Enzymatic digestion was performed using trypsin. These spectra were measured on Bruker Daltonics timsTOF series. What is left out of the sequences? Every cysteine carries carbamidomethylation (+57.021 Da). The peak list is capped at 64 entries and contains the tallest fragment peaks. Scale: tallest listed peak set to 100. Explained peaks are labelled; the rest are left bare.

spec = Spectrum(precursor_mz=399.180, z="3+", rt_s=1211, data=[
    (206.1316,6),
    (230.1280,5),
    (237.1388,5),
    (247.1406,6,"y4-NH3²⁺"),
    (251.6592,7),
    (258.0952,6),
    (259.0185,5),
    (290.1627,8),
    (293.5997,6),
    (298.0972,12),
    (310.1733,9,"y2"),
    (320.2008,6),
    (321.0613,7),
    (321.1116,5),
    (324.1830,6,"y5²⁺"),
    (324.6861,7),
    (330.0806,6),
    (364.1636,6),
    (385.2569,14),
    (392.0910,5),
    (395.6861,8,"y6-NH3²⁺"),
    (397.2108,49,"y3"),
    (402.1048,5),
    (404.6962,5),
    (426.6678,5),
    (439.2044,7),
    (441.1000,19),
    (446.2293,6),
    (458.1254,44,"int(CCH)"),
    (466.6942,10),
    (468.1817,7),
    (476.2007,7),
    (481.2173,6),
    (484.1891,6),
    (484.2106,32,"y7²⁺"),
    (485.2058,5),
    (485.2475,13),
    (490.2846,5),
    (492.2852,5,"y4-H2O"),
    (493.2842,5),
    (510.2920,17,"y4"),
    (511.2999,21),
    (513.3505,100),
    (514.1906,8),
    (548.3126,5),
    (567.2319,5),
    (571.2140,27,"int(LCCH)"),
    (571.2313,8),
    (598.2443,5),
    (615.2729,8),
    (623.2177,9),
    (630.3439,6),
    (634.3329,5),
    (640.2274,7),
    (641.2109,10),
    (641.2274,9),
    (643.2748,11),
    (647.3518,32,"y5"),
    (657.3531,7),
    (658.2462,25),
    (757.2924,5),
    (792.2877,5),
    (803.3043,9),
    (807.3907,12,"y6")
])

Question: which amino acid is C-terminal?
That is lysine (K).

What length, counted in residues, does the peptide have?
9 residues long.

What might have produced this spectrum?
DLCCHLSYK
Match confidence: firm, 99%

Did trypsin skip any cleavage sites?
No, none.

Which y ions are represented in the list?
y2, y3, y4, y5, y6 and y7.

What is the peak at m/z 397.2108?
The signal at m/z 397.2108 is annotated y3: the last 3 residues (SYK), charge 1+.